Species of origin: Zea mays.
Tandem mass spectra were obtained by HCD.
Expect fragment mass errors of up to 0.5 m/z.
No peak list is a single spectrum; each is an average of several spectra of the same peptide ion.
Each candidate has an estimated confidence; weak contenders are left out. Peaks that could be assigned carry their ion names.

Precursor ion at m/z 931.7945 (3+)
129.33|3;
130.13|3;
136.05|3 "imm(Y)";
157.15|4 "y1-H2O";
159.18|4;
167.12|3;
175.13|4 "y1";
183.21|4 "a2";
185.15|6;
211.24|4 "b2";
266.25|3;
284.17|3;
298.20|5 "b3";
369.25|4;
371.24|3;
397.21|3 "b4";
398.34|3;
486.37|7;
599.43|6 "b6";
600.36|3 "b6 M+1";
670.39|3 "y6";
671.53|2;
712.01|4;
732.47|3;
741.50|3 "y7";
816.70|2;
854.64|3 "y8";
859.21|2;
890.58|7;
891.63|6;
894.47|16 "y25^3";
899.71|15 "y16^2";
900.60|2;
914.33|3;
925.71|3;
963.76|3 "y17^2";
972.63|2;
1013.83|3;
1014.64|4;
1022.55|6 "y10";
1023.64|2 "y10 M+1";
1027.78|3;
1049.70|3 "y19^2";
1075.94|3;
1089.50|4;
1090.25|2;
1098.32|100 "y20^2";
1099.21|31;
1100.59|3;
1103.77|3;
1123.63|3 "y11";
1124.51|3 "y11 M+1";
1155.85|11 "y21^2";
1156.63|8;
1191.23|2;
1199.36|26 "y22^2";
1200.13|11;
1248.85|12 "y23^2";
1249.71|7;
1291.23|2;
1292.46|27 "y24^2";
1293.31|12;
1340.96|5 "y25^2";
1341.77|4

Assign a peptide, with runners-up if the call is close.
LPSVSDPATQPYREETPAIASSSSFR (99%)